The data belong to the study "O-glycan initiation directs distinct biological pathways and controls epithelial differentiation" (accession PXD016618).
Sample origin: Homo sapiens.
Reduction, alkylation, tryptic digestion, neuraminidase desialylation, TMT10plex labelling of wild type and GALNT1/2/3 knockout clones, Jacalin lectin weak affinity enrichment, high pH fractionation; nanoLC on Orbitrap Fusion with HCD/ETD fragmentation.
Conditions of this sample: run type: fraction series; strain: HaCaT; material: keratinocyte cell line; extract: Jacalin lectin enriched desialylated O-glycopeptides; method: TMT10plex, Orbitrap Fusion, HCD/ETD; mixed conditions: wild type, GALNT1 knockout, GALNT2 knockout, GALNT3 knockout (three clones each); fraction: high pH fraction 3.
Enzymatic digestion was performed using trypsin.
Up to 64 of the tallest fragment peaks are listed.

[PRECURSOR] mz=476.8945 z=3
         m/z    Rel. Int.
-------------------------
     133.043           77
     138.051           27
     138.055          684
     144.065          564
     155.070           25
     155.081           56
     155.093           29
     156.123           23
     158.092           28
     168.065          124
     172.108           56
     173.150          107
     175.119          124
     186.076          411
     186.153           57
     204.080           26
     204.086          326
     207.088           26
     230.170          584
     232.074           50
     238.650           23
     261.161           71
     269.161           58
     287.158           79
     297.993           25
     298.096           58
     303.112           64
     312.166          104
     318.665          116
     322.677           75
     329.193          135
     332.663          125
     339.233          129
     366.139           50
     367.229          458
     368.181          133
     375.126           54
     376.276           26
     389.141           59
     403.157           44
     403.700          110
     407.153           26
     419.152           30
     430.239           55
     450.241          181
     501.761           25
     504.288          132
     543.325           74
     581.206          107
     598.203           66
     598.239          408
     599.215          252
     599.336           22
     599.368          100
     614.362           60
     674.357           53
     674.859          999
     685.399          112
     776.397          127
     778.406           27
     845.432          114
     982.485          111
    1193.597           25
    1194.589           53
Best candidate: (+229.16)-HHC(+57.02)AAIT(+79.97)PGR
Match probability: 0.90
Modifications: a TMT 6/10/11-plex tag on the N-terminus, carbamidomethylation on C3 and phosphorylation on T7 | Chemical formula: C54[13C]4H95N19[15N]O18PS | Precursor error: -5.5 ppm | Backbone bonds with an ion: 7 of 9 | Protein: Golgi apparatus protein 1 (GLG1, Q92896) | Position in protein: 1077-1086 | Species: Homo sapiens | Measured neutral mass: 1427.662 Da | Order not shown by the fragments: I6-T7, P8-G9
Ion assignments: {"y1 +R": 175.119, "y3 +PG": 329.193, "b1 +(+229.16)-H": 367.229, "b2 +H": 504.288, "b3++ +C(+57.02)": 332.663, "b4++ +A": 368.181, "b5++ +A": 403.700, "y1-NH3": 158.092, "y3-NH3": 312.166, "b7-H3PO4++": 501.761, "a1": 339.233, "imm(C(cam))": 133.043, "intact tag": 230.170}